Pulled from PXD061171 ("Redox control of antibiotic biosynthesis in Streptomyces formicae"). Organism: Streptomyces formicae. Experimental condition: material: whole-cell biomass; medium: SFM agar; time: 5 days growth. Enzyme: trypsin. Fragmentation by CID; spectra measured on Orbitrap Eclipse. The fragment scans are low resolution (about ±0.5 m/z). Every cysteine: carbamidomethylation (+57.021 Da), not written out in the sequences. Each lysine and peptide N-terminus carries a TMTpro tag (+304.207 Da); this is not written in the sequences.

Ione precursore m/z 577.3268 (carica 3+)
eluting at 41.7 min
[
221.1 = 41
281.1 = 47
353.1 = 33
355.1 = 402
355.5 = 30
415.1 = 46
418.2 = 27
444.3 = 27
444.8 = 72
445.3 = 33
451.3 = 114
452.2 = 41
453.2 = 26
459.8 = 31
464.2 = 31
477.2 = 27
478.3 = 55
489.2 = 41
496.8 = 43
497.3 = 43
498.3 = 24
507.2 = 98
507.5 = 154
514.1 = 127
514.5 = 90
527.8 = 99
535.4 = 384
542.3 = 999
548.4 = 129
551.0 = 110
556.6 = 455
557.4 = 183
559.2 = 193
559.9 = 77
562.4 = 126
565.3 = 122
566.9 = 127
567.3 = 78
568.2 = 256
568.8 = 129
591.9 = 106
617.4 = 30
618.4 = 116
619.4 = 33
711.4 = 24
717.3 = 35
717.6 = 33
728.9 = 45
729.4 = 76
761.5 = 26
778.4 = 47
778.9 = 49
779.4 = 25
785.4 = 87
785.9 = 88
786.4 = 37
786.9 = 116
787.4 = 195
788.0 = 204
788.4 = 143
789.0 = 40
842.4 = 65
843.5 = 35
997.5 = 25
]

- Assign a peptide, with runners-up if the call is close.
  LAENRPQGTANVR, near certain

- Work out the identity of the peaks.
  - y6, 617.4
- y8, 842.4
- y10++, 556.6
- b1, 418.2
- b2, 489.2
- b3, 618.4
- b11++, 728.9
- y5-H2O, 542.3
- b3 13C, 619.4
- y8 13C, 843.5

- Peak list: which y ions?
  y6, y8 and y10.

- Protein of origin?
  NAD-specific glutamate dehydrogenase, large form (KY5_3163c, A0A291Q8Z4), residues 82 to 94.

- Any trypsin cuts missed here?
  None were missed.

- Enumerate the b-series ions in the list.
  b1, b2, b3 and b11.